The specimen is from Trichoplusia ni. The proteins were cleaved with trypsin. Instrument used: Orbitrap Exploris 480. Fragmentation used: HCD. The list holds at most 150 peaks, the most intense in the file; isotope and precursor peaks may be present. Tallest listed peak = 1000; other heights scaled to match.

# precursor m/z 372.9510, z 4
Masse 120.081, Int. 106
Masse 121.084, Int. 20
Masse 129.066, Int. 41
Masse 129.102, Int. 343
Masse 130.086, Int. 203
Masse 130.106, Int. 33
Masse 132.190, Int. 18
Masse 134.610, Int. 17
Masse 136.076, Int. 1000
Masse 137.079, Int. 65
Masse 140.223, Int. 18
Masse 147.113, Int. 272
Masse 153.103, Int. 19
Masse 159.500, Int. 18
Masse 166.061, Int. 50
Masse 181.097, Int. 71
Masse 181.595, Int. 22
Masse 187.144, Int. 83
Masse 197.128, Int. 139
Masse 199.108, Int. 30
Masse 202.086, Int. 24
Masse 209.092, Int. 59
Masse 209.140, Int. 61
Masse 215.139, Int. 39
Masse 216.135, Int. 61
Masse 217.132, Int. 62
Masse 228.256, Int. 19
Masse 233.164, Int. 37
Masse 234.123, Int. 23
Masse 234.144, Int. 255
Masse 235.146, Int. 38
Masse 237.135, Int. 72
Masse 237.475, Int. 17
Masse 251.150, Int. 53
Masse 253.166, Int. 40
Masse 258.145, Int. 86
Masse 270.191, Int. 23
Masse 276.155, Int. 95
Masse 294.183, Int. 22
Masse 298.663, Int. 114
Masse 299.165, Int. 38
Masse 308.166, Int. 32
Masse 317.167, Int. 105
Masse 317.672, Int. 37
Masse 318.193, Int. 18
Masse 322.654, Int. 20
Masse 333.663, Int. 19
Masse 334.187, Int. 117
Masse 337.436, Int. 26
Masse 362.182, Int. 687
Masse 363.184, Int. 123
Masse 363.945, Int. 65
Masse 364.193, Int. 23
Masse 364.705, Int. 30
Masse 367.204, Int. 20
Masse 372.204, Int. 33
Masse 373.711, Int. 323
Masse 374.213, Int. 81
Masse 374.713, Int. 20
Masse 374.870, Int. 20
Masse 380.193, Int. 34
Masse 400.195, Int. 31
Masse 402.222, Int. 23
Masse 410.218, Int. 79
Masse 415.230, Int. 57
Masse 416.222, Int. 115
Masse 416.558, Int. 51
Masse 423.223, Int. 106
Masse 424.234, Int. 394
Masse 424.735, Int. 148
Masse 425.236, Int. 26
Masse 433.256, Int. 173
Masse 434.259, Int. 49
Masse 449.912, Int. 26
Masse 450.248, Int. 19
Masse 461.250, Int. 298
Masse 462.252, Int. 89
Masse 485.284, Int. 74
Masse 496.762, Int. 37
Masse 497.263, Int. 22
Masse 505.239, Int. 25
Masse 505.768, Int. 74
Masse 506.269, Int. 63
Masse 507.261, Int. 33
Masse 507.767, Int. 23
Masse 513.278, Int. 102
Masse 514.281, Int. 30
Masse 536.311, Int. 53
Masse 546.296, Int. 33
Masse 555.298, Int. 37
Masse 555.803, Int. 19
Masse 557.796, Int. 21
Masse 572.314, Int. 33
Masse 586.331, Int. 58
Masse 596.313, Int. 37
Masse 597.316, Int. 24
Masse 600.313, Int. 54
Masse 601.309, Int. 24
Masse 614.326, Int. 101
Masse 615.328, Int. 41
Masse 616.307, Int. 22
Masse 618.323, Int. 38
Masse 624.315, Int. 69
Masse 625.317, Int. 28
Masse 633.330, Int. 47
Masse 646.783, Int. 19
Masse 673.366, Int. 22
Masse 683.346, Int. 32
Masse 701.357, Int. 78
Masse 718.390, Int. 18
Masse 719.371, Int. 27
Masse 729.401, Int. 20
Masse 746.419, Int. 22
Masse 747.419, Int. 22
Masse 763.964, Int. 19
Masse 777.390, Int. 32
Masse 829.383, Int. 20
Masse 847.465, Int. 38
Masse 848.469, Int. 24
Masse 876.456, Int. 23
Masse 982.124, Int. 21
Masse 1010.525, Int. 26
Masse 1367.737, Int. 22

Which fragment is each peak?
y1-H2O at 129.10 | y1-NH3 at 130.09 | y1-H2O+i at 130.11 | Y immonium at 136.08 | Y immonium+i at 137.08 | y1 at 147.11 | b3-H2O(2+) at 181.60 | int HV-CO at 209.14 | a2 at 215.14 | y2-H2O at 216.14 | y2 at 234.14 | y2+i at 235.15 | int HV at 237.14 | int IH at 251.15 | int LR at 270.19 | y5-H2O(2+) at 308.17 | y5(2+) at 317.17 | y5(2+)+i at 317.67 | b3-H2O at 362.18 | b3-H2O+i at 363.18 | y6-H2O(2+) at 364.71 | b3 at 380.19 | int HVY at 400.20 | y7-H2O(2+) at 415.23 | y10(3+) at 416.22 | y10(3+)+i at 416.56 | y7(2+) at 424.23 | y7(2+)+i at 424.74 | y7(2+)+2i at 425.24 | b4-H2O at 461.25 | b4-H2O+i at 462.25 | int TLRN at 485.28 | y8-H2O(2+) at 496.76 | y8-H2O(2+)+i at 497.26 | y8(2+) at 505.77 | y8(2+)+i at 506.27 | int IHVY at 513.28 | int IHVY+i at 514.28 | y9-H2O(2+) at 546.30 | y9(2+) at 555.30 | y9(2+)+i at 555.80 | y5-NH3 at 616.31 | b5-H2O at 624.32 | b5-H2O+i at 625.32 | y5 at 633.33 | y6 at 746.42 | y7 at 847.47 | y7+i at 848.47 | y8 at 1010.53

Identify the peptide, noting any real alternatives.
{"EIHVYTLRNESK": "99%"}

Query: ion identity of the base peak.
m/z 136.076 represents Y immonium, namely the immonium ion of tyrosine.